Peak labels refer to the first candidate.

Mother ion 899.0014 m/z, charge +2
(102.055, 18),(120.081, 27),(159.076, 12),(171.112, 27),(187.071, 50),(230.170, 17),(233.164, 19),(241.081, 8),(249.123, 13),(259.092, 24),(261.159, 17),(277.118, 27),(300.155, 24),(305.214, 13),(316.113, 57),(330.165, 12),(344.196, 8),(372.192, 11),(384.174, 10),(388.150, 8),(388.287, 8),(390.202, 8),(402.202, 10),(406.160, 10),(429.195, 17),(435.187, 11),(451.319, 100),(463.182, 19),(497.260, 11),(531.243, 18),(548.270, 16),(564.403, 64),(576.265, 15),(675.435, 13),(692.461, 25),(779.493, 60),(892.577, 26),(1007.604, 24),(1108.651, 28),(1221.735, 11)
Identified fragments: y1 +K[TMTpro] (451.32) | y2 +L (564.40) | y3 +Q (692.46) | y4 +S (779.49) | y5 +L (892.58) | y6 +D (1007.60) | y7 +T (1108.65) | y8 +L (1221.74) | b2 +IG (171.11) | b3 +E (300.16) | b4 +E (429.20) | b5 +F (576.27) | y3-17 (675.44) | a5 (548.27) | int. GE-28 (159.08) | int. GE (187.07) | int. FL-28 (233.16) | int. EE-18 (241.08) | int. EF-28 (249.12) | int. EE (259.09) | int. FL (261.16) | int. EF (277.12) | int. GEE (316.11) | int. LTD (330.17) | int. EFL-18 (372.19) | int. EEF-18 (388.15) | int. EFL (390.20) | int. EEF (406.16) | int. GEEF (463.18) | immonium E (102.06) | immonium F (120.08) | intact tag (305.21)
Proposed sequence: IGEEFLTDLSQLK[TMTpro]
Probability correct: 99%
PTMs: a TMTpro tag on K13; Formula: C75[13C]7H134N16[15N]2O26; Error: -0.5 ppm; Share of listed intensity explained: 90%; Species: Homo sapiens; Residues the ladder does not order: I1-G2

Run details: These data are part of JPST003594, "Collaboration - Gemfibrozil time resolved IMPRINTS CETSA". Derived from Homo sapiens. The sample: strain: PC3; fraction: 8. For digestion, trypsin was used. Measured on Q Exactive (HCD).